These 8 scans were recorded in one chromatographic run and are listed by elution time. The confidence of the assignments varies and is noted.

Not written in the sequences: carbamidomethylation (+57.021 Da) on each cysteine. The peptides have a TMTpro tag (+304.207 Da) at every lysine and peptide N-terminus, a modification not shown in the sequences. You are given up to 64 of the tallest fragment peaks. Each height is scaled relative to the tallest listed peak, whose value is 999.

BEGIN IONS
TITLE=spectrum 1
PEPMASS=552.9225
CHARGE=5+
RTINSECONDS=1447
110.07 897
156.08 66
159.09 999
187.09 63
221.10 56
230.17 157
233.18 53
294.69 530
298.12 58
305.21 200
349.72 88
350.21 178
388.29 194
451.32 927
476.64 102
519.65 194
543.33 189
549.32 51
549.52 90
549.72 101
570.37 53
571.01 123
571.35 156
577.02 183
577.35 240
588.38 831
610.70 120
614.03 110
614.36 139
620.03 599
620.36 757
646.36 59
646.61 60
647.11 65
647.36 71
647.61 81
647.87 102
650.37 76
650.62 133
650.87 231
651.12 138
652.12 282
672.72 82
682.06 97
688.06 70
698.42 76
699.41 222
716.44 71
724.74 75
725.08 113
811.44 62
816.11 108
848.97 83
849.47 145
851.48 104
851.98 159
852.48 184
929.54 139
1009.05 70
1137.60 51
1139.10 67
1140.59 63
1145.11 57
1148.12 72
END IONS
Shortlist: {"KKEEEATEWQHK with an M+1 precursor": "secure"}
PTMs: only the fixed ones
Monoisotopic mass: 2758.5760 Da
Marked peaks: 451.32 = y1 | 588.38 = y2 | 294.69 = y2^2 | 716.44 = y3 | 476.64 = b4^3 | 519.65 = b5^3 | 543.33 = b6^3 | 577.02 = b7^3 | 929.54 = b8^2 | 620.03 = b8^3 | 682.06 = b9^3 | 724.74 = b10^3 | 570.37 = y2-18 | 698.42 = y3-18 | 699.41 = y3-17 | 350.21 = y3-17^2 | 549.32 = p-17^5 | 110.07 = imm. H | 159.09 = imm. W | 305.21 = tag ion | 549.52 = p-17^5 M+1 | 549.72 = p-17^5 M+2 | 577.35 = b7^3 M+1 | 620.36 = b8^3 M+1 | 725.08 = b10^3 M+1

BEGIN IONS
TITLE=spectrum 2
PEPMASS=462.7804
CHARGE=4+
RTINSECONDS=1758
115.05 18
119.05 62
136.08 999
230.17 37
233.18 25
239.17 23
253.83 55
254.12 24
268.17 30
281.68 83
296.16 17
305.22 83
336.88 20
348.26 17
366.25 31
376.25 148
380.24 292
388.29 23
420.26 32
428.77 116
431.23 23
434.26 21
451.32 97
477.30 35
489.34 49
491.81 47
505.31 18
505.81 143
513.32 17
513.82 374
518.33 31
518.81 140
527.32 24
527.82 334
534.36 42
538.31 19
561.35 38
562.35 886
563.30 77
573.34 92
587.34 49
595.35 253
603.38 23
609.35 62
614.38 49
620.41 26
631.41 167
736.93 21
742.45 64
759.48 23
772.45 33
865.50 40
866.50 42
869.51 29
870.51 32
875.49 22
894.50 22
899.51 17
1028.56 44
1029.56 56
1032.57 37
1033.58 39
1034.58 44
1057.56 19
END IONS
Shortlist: {"ALNRPPTYPT(-18.01)K": "probable"}
PTMs: dehydration on T10
Monoisotopic mass: 1847.0914 Da
Precursor error: +0.6 ppm
Marked peaks: 451.32 = y1 | 534.36 = y2 | 631.41 = y3 | 736.93 = y10^2 | 376.25 = b1 | 489.34 = b2 | 603.38 = b3 | 759.48 = b4 | 380.24 = b4^2 | 428.77 = b5^2 | 477.30 = b6^2 | 527.82 = b7^2 | 609.35 = b8^2 | 614.38 = y3-17 | 742.45 = b4-17 | 420.26 = b5-17^2 | 518.81 = b7-18^2 | 348.26 = a1 | 296.16 = int PPT | 136.08 = imm. Y | 305.22 = tag ion

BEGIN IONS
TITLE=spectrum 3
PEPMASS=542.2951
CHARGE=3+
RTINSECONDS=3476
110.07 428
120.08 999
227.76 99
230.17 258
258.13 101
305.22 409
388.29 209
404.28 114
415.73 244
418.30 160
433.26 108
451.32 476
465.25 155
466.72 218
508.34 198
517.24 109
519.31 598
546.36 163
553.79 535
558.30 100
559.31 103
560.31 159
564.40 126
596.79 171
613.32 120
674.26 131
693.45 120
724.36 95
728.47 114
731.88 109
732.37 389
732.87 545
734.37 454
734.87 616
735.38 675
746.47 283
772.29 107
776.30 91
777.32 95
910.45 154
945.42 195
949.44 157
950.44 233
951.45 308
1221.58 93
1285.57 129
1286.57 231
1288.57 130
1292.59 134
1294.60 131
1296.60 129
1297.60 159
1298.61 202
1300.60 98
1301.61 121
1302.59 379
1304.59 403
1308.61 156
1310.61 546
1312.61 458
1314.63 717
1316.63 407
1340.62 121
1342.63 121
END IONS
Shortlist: {"VDFEDEIK plus a sodium ion in place of a proton (+21.982 Da), site not determined": "probable"}
Marked peaks: 451.32 = y1 | 564.40 = y2 | 693.45 = y3 | 415.73 = y4^2 | 553.79 = y6^2 | 1221.58 = y7 | 404.28 = b1 | 519.31 = b2 | 120.08 = imm. F | 305.22 = tag ion

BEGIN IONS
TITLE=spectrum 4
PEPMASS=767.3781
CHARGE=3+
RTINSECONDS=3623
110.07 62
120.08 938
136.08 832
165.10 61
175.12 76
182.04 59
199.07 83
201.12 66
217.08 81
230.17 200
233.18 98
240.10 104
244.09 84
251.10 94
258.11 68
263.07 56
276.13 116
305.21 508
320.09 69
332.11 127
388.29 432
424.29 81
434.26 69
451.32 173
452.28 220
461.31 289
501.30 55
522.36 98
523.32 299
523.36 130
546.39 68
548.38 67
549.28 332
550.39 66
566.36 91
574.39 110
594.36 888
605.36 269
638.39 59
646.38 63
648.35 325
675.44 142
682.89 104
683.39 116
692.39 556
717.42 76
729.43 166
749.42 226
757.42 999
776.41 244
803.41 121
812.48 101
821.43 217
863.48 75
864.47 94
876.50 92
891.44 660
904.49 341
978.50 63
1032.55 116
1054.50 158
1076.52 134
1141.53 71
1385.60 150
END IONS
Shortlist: {"FAAYFQQGDM(+15.99)ESN(-17.03)GK": "favoured"}
Marked peaks: 451.32 = y1 | 605.36 = y3 | 692.39 = y4 | 821.43 = y5 | 452.28 = b1 | 523.32 = b2 | 594.36 = b3 | 757.42 = b4 | 904.49 = b5 | 1032.55 = b6 | 1076.52 = y8-64 | 424.29 = a1 | 566.36 = a3 | 729.43 = a4 | 876.50 = a5 | 199.07 = int ES-18 | 217.08 = int ES | 263.07 = int DM(+15.99) | 276.13 = int FQ | 320.09 = int GDM(+15.99) | 120.08 = imm. F | 136.08 = imm. Y | 305.21 = tag ion

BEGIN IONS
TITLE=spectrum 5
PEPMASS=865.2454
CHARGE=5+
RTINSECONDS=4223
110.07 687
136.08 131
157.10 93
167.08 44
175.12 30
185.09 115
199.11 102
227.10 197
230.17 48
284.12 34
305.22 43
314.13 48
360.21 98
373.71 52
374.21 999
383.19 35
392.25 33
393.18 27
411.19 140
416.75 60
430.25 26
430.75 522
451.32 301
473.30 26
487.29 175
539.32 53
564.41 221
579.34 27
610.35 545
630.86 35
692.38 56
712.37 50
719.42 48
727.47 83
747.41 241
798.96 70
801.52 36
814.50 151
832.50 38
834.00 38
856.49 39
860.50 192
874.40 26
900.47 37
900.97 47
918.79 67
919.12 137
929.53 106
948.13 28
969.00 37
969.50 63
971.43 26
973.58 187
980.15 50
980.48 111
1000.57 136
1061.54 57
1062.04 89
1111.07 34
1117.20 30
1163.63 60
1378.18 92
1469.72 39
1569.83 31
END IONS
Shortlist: {"SFAHLLPSPEPSPEGSYVGQHSQGLGGHYADSYLK with an M+1 precursor": "secure"}
PTMs: only the fixed ones
Monoisotopic mass: 4320.1737 Da
Marked peaks: 451.32 = y1 | 564.41 = y2 | 727.47 = y3 | 814.50 = y4 | 929.53 = y5 | 1000.57 = y6 | 1163.63 = y7 | 900.47 = y14^2 | 969.00 = y15^2 | 1061.54 = y17^2 | 1111.07 = y18^2 | 918.79 = y23^3 | 1469.72 = y25^2 | 980.15 = y25^3 | 392.25 = b1 | 539.32 = b2 | 610.35 = b3 | 747.41 = b4 | 374.21 = b4^2 | 860.50 = b5 | 430.75 = b5^2 | 973.58 = b6 | 487.29 = b6^2 | 579.34 = b8^2 | 692.38 = b10^2 | 969.50 = b16^2 | 719.42 = a4 | 832.50 = a5 | 157.10 = int VG | 167.08 = int PS-18 | 185.09 = int PS | 199.11 = int PE-28 | 227.10 = int PE | 284.12 = int PEG | 314.13 = int SPE | 411.19 = int PSPE | 110.07 = imm. H | 136.08 = imm. Y | 305.22 = tag ion | 900.97 = y14^2 M+1 | 919.12 = y23^3 M+1 | 980.48 = y25^3 M+1 | 1062.04 = y17^2 M+1

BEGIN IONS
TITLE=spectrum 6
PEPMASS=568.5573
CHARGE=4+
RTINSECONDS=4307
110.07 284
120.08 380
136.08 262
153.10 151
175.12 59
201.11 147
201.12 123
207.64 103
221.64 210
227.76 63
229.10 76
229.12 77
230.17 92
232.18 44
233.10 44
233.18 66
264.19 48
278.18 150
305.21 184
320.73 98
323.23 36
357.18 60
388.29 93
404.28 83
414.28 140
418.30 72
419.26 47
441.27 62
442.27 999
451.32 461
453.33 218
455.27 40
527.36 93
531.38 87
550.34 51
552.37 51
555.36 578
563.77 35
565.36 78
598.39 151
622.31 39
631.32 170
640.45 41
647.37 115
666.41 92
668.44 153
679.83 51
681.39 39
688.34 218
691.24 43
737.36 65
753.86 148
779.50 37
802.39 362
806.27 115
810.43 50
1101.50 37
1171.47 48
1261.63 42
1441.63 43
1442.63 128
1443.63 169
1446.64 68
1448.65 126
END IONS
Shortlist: {"HLIPMNPNDDSLFK with a sodium ion in place of a proton (+21.982 Da) (unlocalised)": "probable"}
Marked peaks: 451.32 = y1 | 598.39 = y2 | 1261.63 = y8 | 631.32 = y8^2 | 688.34 = y9^2 | 753.86 = y10^2 | 802.39 = y11^2 | 442.27 = b1 | 221.64 = b1^2 | 555.36 = b2 | 278.18 = b2^2 | 668.44 = b3 | 737.36 = b10^2 | 622.31 = y8-18^2 | 414.28 = a1 | 527.36 = a2 | 640.45 = a3 | 201.11 = int PM-28 | 201.12 = int SL | 229.10 = int PM | 455.27 = int LIPM | 691.24 = int PMNPND(+21.98) | 110.07 = imm. H | 120.08 = imm. F | 305.21 = tag ion

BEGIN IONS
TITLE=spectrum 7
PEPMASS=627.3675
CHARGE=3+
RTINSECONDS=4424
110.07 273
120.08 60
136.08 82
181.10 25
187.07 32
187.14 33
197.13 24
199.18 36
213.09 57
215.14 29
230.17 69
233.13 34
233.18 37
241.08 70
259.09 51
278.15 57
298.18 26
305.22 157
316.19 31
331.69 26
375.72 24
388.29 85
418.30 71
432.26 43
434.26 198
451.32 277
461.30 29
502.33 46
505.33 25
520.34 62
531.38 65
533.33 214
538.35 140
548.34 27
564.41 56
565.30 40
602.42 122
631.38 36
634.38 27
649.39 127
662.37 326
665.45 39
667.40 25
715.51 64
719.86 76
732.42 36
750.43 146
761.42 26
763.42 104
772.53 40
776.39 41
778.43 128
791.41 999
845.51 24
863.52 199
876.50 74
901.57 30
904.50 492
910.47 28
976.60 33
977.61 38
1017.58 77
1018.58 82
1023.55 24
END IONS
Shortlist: unknown

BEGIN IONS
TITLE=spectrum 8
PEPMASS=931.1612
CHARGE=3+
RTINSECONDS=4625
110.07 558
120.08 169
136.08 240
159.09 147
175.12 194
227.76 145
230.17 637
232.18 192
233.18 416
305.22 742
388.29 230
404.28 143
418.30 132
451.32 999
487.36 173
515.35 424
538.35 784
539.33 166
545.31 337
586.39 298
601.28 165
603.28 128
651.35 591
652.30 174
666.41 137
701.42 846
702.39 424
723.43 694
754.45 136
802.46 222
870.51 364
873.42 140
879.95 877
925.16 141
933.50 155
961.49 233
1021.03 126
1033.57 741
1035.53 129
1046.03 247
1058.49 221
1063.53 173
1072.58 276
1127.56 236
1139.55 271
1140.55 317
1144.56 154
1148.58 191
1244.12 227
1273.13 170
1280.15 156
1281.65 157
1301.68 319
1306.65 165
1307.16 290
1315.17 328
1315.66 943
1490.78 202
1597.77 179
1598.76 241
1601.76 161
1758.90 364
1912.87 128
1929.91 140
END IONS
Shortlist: {"PLADTMRPDTLQDYFGQSK": "secure"}
PTMs: only the fixed ones
Monoisotopic mass: 2790.4508 Da
Precursor error: +3.9 ppm
Marked peaks: 451.32 = y1 | 538.35 = y2 | 666.41 = y3 | 723.43 = y4 | 870.51 = y5 | 1033.57 = y6 | 1148.58 = y7 | 1490.78 = y10 | 1046.03 = y15^2 | 515.35 = b2 | 586.39 = b3 | 701.42 = b4 | 802.46 = b5 | 933.50 = b6 | 545.31 = b7^2 | 1301.68 = b9 | 651.35 = b9^2 | 1758.90 = b13 | 879.95 = b13^2 | 961.49 = b14^2 | 1063.53 = b16^2 | 1127.56 = b17^2 | 1072.58 = b7-17 | 487.36 = a2 | 925.16 = p-18^3 | 120.08 = imm. F | 136.08 = imm. Y | 305.22 = tag ion

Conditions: Sample species: Homo sapiens. Experimental condition: material: cells. Enzyme used for proteolysis: trypsin. The experiment used HCD for fragmentation.